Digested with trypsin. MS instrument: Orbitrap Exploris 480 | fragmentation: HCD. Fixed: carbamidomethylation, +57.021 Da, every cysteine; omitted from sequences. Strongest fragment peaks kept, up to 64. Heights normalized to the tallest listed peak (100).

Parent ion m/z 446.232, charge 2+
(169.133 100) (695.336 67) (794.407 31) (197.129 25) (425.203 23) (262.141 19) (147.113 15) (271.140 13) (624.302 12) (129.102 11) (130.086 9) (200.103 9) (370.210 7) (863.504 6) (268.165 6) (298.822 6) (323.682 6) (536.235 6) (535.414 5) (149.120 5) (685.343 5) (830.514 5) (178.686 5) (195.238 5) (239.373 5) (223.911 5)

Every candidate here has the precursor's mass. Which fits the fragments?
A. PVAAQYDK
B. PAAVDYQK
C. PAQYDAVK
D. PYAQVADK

PVAAQYDK, candidate A. Matched b and y ions stand at 8 for A, 2 for B, 2 for C and 3 for D.

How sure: 0.99
Peak assignments: 147.113 -> y1 | 262.141 -> y2 | 425.203 -> y3 | 624.302 -> y5 | 695.336 -> y6 | 794.407 -> y7 | 197.129 -> b2 | 268.165 -> b3 | 129.102 -> y1-H2O | 130.086 -> y1-NH3 | 536.235 -> y4-NH3 | 169.133 -> a2 | 200.103 -> int AQ | 271.140 -> int AAQ | 370.210 -> int VAAQ